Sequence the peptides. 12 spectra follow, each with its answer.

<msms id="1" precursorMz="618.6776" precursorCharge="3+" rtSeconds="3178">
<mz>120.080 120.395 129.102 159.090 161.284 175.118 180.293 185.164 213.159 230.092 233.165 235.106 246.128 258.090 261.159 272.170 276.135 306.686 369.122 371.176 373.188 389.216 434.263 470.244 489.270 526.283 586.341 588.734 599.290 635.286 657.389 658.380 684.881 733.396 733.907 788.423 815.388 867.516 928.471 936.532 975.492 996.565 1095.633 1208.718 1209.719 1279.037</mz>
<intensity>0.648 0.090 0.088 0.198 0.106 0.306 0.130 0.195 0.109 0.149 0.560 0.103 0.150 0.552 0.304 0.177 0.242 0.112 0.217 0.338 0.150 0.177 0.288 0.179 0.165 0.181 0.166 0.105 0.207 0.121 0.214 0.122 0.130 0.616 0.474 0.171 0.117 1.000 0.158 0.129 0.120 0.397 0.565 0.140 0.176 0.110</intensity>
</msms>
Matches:
- IFQPC(cam)IVEPLAWKPR (99%)
Organism: Caenorhabditis elegans
Matched peaks: imm(F) 120.080, imm(W) 159.090, y1+ 175.118, int IV-CO 185.164, int IV 213.159, a2+ 233.165, int PC(cam) 258.090, b2+ 261.159, y2+ 272.170, int FQ 276.135, int PC(cam)I 371.176, int FQP 373.188, b3+ 389.216, y7++ 434.263, int PC(cam)IV 470.244, y12+++ 489.270, y4+ 586.341, y5+ 657.389, y11++ 684.881, y12++ 733.396, y13-H2O++ 788.423, y7+ 867.516, y8+ 996.565, y9+ 1095.633, y10+ 1208.718, y10+ isotope 1209.719

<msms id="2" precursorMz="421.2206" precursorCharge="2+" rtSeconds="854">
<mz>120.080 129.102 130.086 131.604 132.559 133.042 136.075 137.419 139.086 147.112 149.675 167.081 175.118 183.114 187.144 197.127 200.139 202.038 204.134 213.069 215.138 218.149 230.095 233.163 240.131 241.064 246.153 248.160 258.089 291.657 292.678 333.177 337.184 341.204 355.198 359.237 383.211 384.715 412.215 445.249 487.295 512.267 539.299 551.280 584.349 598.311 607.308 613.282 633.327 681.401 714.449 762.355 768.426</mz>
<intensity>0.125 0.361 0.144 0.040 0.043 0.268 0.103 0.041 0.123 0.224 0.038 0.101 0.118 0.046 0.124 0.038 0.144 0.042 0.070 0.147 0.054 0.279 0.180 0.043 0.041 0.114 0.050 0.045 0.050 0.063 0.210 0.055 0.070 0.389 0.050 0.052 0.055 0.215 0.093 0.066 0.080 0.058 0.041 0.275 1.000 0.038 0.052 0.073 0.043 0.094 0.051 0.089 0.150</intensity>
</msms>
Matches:
- C(cam)PPQIAR (99%)
Organism: Caenorhabditis elegans
Matched peaks: a1+ 133.042, y1+ 175.118, a2+ 230.095, y2+ 246.153, b2+ 258.089, y5++ 292.678, y6++ 341.204, y3+ 359.237, precursor-H2O++ 412.215, y4+ 487.295, y5+ 584.349, y6+ 681.401

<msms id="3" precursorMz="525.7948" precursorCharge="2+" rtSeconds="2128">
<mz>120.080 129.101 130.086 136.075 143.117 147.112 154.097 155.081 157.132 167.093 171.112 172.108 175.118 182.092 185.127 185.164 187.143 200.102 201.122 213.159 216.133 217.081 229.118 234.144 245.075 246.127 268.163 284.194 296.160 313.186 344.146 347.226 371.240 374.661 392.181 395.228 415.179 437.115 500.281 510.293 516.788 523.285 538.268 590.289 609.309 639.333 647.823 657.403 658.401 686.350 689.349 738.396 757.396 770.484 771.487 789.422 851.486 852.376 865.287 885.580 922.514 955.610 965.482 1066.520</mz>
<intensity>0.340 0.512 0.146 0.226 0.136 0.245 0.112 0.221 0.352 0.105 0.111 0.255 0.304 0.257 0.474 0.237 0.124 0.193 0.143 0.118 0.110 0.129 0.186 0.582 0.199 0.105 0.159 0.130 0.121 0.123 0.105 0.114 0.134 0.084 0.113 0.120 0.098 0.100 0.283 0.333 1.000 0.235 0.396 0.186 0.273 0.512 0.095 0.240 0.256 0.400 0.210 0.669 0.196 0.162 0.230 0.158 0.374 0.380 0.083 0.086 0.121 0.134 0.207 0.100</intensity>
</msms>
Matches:
- QAIVEYLSK (99%)
Organism: Caenorhabditis elegans
Matched peaks: y1-H2O+ 129.101, y1-NH3+ 130.086, imm(Y) 136.075, y1+ 147.112, int AI-CO 157.132, a2+ 172.108, b2-H2O+ 182.092, int AI 185.127, int IV-CO 185.164, b2+ 200.102, int LS 201.122, int IV 213.159, y2-H2O+ 216.133, int VE 229.118, y2+ 234.144, int AIV 284.194, b3-NH3+ 296.160, b3+ 313.186, y3+ 347.226, int VEY 392.181, b4-NH3+ 395.228, y4+ 510.293, precursor-H2O++ 516.788, b5-H2O+ 523.285, y5+ 639.333, b6-H2O+ 686.350, y6+ 738.396, y7+ 851.486, y8+ 922.514

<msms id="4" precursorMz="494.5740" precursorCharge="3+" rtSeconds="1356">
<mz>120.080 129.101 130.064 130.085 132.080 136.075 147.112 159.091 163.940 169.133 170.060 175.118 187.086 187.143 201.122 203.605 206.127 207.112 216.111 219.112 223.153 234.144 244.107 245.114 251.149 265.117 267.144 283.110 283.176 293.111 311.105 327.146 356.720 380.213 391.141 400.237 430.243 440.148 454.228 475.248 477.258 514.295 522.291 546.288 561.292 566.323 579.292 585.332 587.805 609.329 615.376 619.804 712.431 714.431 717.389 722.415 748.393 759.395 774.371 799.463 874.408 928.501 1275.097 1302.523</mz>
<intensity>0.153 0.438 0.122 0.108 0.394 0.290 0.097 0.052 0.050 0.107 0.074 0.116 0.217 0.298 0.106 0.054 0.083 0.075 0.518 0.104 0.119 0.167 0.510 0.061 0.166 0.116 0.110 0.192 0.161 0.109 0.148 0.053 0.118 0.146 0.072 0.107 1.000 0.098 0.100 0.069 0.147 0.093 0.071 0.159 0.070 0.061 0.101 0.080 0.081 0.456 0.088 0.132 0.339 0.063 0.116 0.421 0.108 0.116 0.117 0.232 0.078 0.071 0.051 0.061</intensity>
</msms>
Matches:
- GWM(ox)YESPGKPVSK (99%)
Organism: Caenorhabditis elegans
Matched peaks: y1-H2O+ 129.101, y1-NH3+ 130.085, imm(Y) 136.075, y1+ 147.112, imm(W) 159.091, a2+ 216.111, y2+ 234.144, b2+ 244.107, int PGK 283.176, b3-CH4SO+ 327.146, y7++ 356.720, b3+ 391.141, y8++ 400.237, int M(ox)YE 440.148, y10++ 546.288, int PGKPVS 566.323, y11-CH4SO++ 587.805, y6+ 615.376, y11++ 619.804, y7+ 712.431, y8+ 799.463, y9+ 928.501

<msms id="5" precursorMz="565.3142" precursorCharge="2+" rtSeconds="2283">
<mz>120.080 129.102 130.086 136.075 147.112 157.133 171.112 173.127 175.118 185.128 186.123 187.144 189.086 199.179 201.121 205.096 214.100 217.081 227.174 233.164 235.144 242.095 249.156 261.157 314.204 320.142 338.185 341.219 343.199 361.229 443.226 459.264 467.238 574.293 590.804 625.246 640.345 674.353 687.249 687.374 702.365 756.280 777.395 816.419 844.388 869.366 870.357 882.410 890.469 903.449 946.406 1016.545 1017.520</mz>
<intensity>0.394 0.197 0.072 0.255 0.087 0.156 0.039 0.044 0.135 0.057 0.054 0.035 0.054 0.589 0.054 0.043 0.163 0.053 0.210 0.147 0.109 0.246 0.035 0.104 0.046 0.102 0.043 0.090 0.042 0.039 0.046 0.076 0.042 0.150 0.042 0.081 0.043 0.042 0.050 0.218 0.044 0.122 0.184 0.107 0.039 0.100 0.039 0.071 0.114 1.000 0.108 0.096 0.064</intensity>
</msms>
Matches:
- LLSELDNGLR (99%)
Organism: Caenorhabditis elegans
Matched peaks: int GL 171.112, int LS-CO 173.127, y1+ 175.118, int SE-CO 189.086, a2+ 199.179, int LS 201.121, int SE 217.081, b2+ 227.174, b3+ 314.204, y8-H2O++ 443.226, y4+ 459.264, y5+ 574.293, y6+ 687.374, y7+ 816.419, y8+ 903.449, y9+ 1016.545

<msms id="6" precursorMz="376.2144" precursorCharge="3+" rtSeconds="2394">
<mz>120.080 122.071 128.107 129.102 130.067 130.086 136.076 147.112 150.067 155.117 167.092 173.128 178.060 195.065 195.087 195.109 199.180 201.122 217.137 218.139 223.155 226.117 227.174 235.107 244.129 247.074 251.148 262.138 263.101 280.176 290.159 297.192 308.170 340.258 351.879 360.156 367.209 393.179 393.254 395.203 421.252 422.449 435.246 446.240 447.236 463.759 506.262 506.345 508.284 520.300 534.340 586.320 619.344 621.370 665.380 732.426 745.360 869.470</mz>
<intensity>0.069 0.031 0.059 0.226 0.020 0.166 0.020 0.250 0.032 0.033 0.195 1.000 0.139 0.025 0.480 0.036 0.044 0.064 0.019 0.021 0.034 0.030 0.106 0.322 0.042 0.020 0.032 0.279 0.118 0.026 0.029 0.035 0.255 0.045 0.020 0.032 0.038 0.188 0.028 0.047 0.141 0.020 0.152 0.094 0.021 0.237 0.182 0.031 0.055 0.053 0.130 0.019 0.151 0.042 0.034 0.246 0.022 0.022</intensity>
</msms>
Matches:
- SLGHLLLMDK (99%)
Organism: Caenorhabditis elegans
Matched peaks: y1-H2O+ 129.102, y1-NH3+ 130.086, y1+ 147.112, int GH-CO 167.092, a2+ 173.128, int GH 195.087, int LL-CO 199.180, b2+ 201.122, int HL-CO 223.155, int LL 227.174, y2-H2O+ 244.129, int MD 247.074, int HL 251.148, y2+ 262.138, int LGH 308.170, int LLL 340.258, int LMD 360.156, a4+ 367.209, y3+ 393.179, b4+ 395.203, int LGHL 421.252, y7++ 435.246, y8++ 463.759, y4+ 506.262, b5+ 508.284, y9++ 520.300, y5+ 619.344, b6+ 621.370, y6+ 732.426

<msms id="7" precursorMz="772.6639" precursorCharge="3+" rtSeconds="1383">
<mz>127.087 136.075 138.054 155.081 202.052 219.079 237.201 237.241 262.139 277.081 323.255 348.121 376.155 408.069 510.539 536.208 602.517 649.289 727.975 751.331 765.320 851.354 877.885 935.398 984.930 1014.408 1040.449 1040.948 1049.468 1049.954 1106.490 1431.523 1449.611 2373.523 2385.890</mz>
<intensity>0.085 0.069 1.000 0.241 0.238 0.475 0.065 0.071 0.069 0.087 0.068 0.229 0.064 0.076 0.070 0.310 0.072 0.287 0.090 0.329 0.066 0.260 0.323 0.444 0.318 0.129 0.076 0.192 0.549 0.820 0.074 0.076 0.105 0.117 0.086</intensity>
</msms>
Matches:
- AM(ox)EVDERPTEQYSDIGGC(cam)DK (90%)
Organism: Caenorhabditis elegans
Matched peaks: imm(Y) 136.075, b2-CH4SO+ 155.081, b2+ 219.079, y2+ 262.139, b3+ 348.121, int M(ox)EV 376.155, y5+ 536.208, y6+ 649.289, precursor-CH4SO+++ 751.331, y8+ 851.354, y15++ 877.885, y16++ 935.398, y17++ 984.930, y9+ 1014.408, y18-H2O++ 1040.449, y18-NH3++ 1040.948

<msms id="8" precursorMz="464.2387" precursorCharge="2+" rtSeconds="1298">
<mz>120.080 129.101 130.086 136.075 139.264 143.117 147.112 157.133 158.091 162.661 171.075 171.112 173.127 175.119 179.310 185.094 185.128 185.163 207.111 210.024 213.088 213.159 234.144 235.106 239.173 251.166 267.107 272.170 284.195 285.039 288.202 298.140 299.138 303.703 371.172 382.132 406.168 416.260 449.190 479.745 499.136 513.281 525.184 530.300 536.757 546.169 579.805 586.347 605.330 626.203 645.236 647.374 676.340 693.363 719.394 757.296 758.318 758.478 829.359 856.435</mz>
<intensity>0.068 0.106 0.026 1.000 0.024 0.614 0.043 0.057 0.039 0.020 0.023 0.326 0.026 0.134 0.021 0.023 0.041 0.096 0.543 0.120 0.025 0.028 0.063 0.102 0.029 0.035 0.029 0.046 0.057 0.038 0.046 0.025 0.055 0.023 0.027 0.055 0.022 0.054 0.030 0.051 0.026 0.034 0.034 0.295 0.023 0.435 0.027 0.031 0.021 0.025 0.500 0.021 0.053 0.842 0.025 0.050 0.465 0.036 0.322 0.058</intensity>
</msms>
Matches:
- AYYNQLR (99%)
Organism: Caenorhabditis elegans
Matched peaks: imm(Y) 136.075, y1-NH3+ 158.091, y1+ 175.119, a2+ 207.111, b2+ 235.106, y2+ 288.202, int YNQ 406.168, y3+ 416.260, y4-NH3+ 513.281, y4+ 530.300, y5-NH3+ 676.340, y5+ 693.363, y6+ 856.435

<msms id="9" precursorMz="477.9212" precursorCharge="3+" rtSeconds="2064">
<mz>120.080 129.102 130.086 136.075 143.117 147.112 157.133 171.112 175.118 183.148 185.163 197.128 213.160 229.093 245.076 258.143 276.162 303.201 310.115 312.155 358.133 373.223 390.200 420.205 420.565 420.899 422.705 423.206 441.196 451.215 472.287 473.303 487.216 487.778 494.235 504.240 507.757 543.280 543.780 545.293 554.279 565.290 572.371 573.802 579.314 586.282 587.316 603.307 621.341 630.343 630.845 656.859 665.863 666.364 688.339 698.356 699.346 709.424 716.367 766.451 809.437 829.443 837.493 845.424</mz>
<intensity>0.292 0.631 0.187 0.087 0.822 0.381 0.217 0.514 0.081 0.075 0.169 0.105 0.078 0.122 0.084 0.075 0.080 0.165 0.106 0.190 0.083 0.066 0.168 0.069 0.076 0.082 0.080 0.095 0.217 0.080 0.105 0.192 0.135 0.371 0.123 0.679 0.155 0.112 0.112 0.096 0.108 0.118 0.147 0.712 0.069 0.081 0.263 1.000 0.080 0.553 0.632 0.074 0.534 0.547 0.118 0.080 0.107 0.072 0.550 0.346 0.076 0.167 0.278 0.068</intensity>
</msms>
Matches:
- KFPVDELVNNEK (99%)
Organism: Caenorhabditis elegans
Matched peaks: imm(F) 120.080, y1-H2O+ 129.102, y1-NH3+ 130.086, y1+ 147.112, y2-H2O+ 258.143, int PVD 312.155, int NNE 358.133, b3+ 373.223, y3+ 390.200, int PVDE 441.196, b4+ 472.287, y4-NH3+ 487.216, y4+ 504.240, int PVDEL 554.279, y5-NH3+ 586.282, b5+ 587.316, y5+ 603.307, b6-H2O+ 698.356, b6+ 716.367, b7+ 829.443, y7+ 845.424

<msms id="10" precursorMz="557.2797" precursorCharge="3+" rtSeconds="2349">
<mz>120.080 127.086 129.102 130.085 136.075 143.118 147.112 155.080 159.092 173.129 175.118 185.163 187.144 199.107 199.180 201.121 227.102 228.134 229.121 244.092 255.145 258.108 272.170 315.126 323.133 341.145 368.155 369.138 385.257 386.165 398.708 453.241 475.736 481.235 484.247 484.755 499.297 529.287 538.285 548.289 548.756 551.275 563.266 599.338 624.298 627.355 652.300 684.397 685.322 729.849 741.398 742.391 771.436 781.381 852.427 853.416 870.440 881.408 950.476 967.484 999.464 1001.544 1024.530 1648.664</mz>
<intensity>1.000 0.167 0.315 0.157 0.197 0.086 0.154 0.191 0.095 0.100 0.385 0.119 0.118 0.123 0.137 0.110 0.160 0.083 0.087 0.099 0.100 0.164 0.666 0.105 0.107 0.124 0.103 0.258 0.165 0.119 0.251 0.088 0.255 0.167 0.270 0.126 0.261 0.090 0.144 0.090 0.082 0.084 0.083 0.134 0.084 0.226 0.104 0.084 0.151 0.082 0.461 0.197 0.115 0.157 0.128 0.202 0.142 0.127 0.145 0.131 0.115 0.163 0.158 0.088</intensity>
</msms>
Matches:
- QDAALFGPENQNLPR (99%)
Organism: Caenorhabditis elegans
Matched peaks: imm(F) 120.080, int GP-CO 127.086, int GP 155.080, y1+ 175.118, int PE-CO 199.107, int PE 227.102, int NL 228.134, b2+ 244.092, y2-NH3+ 255.145, int DAA 258.108, y2+ 272.170, b3+ 315.126, int PEN-H2O 323.133, int PEN 341.145, b4-H2O+ 368.155, b4-NH3+ 369.138, y3+ 385.257, b4+ 386.165, int QNLP 453.241, y8-NH3++ 475.736, b5-H2O+ 481.235, y8++ 484.247, y4+ 499.297, precursor-H2O+++ 551.275, y5+ 627.355, b7-H2O+ 685.322, y6+ 741.398, y7-H2O+ 852.427, y7-NH3+ 853.416, y7+ 870.440, y8-NH3+ 950.476, y8+ 967.484

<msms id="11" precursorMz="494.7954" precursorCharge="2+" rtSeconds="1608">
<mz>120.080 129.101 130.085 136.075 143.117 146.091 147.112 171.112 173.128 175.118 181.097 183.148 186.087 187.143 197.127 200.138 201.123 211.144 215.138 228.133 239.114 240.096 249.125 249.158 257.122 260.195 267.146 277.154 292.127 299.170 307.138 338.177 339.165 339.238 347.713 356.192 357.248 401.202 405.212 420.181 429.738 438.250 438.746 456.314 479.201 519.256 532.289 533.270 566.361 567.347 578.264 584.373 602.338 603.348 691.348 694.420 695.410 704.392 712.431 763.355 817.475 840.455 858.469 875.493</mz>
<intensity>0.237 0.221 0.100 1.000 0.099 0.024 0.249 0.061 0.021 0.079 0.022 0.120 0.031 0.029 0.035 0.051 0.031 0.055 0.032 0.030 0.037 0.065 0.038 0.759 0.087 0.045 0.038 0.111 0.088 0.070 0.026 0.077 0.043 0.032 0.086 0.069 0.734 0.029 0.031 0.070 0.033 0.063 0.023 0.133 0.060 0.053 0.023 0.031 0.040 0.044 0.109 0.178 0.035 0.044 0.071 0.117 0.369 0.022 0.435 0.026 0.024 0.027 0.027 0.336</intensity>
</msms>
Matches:
- LYQQVPIK (99%)
Organism: Caenorhabditis elegans
Matched peaks: y1-H2O+ 129.101, y1-NH3+ 130.085, imm(Y) 136.075, y1+ 147.112, int PI-CO 183.148, int VP 197.127, int QV-CO 200.138, int PI 211.144, int QV 228.133, a2+ 249.158, int QQ 257.122, y2+ 260.195, b2+ 277.154, int YQ 292.127, y3-H2O+ 339.238, int QQV 356.192, y3+ 357.248, b3+ 405.212, y7-NH3++ 429.738, y7++ 438.250, y4+ 456.314, int YQQV 519.256, b4+ 533.270, y5-NH3+ 567.347, y5+ 584.373, y6-NH3+ 695.410, y6+ 712.431, y7-NH3+ 858.469, y7+ 875.493

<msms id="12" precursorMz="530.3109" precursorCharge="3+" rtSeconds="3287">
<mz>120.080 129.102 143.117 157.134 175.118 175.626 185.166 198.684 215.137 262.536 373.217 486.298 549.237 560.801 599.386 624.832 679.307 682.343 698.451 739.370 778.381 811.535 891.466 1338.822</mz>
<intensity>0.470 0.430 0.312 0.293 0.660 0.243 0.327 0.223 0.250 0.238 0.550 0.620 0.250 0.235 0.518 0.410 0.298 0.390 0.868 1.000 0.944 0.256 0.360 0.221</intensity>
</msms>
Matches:
- (pyro)-QRGEGPAVLVLLPTR (99%)
Organism: Caenorhabditis elegans
Matched peaks: y1+ 175.118, y3+ 373.217, y4+ 486.298, y5+ 599.386, b7+ 679.307, y6+ 698.451, b8+ 778.381, y7+ 811.535, b9+ 891.466

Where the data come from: The sample is from Caenorhabditis elegans. Experimental condition: material: embryos; treatment: heat stress (26 °C); extract: GFP-Trap immunoprecipitation. The peptides come from proteins digested with trypsin. Tandem mass spectra were obtained on Orbitrap Exploris 480 by means of HCD fragmentation.